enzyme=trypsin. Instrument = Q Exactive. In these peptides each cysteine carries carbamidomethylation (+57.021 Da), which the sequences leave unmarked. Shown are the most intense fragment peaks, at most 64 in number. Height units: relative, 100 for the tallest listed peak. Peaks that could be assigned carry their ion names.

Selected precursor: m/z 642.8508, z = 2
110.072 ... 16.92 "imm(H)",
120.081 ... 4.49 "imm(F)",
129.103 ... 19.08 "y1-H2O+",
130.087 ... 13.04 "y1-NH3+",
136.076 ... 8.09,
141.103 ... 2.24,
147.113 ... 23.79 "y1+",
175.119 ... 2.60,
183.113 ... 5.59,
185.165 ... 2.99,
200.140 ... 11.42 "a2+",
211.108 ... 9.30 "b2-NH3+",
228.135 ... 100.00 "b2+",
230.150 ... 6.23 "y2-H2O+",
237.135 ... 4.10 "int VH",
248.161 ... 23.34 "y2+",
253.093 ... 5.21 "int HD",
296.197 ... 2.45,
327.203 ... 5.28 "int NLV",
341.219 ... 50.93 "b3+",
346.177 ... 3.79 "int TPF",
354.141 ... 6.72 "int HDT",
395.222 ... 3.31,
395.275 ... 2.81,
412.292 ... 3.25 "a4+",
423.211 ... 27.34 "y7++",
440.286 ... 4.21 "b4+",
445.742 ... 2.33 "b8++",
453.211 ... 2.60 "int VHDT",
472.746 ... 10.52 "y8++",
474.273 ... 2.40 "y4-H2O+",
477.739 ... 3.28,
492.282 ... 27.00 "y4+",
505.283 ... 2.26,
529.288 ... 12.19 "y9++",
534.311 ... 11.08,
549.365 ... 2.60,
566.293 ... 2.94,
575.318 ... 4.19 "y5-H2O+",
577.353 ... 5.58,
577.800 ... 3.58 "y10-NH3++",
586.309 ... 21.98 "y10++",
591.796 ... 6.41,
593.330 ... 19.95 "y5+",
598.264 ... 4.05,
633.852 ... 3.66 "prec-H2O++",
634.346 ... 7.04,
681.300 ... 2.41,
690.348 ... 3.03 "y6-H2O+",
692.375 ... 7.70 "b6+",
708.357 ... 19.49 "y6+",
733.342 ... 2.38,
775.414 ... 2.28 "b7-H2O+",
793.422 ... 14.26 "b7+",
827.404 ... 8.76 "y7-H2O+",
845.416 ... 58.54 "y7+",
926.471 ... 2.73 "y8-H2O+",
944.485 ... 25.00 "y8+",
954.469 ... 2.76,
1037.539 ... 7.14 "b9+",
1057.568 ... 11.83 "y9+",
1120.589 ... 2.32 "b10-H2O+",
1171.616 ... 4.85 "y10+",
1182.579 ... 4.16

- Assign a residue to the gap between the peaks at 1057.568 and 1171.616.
  The gap amounts to 114.048; the matching residue is asparagine (N) at residue mass 114.043.

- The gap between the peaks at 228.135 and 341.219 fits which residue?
  Delta = 113.084; match: leucine or isoleucine (L/I) (residue mass 113.084).

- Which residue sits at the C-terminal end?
  It is lysine (K).

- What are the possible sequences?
  INLVHDTPFTK
How sure: very high
Alternative assignments: none in contention